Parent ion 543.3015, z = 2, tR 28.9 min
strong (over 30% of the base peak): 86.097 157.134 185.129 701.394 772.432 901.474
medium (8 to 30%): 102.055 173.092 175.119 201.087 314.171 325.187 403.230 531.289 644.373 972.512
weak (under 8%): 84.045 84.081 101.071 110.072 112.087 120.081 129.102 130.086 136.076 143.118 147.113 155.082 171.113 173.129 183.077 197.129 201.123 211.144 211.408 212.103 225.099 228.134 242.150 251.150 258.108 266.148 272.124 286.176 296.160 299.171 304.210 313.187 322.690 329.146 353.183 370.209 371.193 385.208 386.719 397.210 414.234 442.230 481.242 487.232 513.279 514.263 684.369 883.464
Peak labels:
m/z 175.119: y1 +R
m/z 403.230: y3 +VE
m/z 531.289: y4 +Q
m/z 644.373: y5 +L
m/z 322.690: y5^2
m/z 701.394: y6 +G
m/z 772.432: y7 +A
m/z 386.719: y7^2
m/z 901.474: y8 +E
m/z 972.512: y9 +A
m/z 185.129: b2 +LA
m/z 314.171: b3 +E
m/z 385.208: b4 +A
m/z 442.230: b5 +G
m/z 513.279: y4-18
m/z 514.263: y4-17
m/z 684.369: y6-17
m/z 883.464: y8-18
m/z 296.160: b3-18
m/z 157.134: a2
m/z 286.176: a3
m/z 414.234: a5
m/z 143.118: int GL-28
m/z 171.113: int GL
m/z 173.092: int AE-28
m/z 183.077: int AE-18
m/z 201.087: int AE
m/z 228.134: int QV
m/z 242.150: int LQ
m/z 258.108: int EAG
m/z 272.124: int AEA
m/z 299.171: int GLQ
m/z 329.146: int AEAG
m/z 370.209: int AGLQ
m/z 371.193: int EAGL
m/z 84.045: Imm-E-18
m/z 86.097: Imm-L/I
m/z 101.071: Imm-Q
m/z 102.055: Imm-E
m/z 112.087: Imm-R-17
Likeliest peptide: LAEAGLQVER
Match probability: 0.99
Modified residues: none | Formula: C46H80N14O16 | Calculated mass: 1084.5877 Da | Error: +0.7 ppm | Matched intensity: 92% | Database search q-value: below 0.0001 | Taxon: Cupriavidus necator | Measured neutral mass: 1084.588 Da

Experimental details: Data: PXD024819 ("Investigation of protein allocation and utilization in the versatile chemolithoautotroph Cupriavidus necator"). This sample is of Cupriavidus necator H16 origin. The sample: strain: H16 (DSM 428); genome: GCA_000009285.2; material: whole cells; setting: chemostat steady state; medium: minimal medium, ammonium limitation (fructose carbon source); dilution rate: 0.25 per hour. Digestion enzyme: trypsin. Instrument: Q Exactive HF; fragmentation: HCD.